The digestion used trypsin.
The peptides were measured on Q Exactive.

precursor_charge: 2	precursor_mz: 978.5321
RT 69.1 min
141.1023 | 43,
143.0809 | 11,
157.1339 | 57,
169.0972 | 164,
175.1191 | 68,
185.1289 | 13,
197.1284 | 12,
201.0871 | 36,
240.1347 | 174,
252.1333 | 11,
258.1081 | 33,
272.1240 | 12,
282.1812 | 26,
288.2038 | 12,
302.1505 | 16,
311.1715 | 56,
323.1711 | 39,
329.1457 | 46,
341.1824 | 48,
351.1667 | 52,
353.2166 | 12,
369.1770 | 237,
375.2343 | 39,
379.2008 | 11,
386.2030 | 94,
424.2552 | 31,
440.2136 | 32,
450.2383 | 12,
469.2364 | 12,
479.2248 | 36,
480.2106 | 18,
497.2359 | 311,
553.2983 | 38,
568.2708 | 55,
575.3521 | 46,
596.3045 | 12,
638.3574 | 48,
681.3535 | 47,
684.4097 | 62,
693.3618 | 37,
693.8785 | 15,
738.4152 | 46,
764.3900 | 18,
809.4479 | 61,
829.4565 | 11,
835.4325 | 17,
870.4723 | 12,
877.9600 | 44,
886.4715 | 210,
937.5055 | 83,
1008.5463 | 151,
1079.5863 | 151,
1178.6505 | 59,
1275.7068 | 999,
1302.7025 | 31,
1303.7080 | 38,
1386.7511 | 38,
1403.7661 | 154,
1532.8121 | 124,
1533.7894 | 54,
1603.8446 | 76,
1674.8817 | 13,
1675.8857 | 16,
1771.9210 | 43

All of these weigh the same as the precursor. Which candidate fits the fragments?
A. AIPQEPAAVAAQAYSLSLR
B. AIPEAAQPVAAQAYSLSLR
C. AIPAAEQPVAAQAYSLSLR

Option C. Matched ions (b and y): 15 for A, 20 for B and 24 for C.

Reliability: 99%
Assignments: 141.10 -> int PA-CO; 143.08 -> int AA; 157.13 -> a2; 169.10 -> int PA; 175.12 -> y1; 185.13 -> b2; 197.13 -> int PV; 201.09 -> int AE; 240.13 -> int PAA; 258.11 -> int EQ; 272.12 -> int AAE; 282.18 -> b3; 288.20 -> y2; 329.15 -> int AEQ; 353.22 -> b4; 369.18 -> int PAAE; 375.23 -> y3; 424.26 -> b5; 497.24 -> int PAAEQ; 553.30 -> b6; 575.35 -> y5; 638.36 -> y12²⁺; 681.35 -> b7; 693.88 -> y13-NH3²⁺; 738.42 -> y6; 809.45 -> y7; 877.96 -> y17-NH3²⁺; 886.47 -> y17²⁺; 937.51 -> y8; 1008.55 -> y9; 1079.59 -> y10; 1178.65 -> y11; 1275.71 -> y12; 1403.77 -> y13; 1532.81 -> y14; 1603.84 -> y15; 1674.88 -> y16; 1675.89 -> y16 iso1; 1771.92 -> y17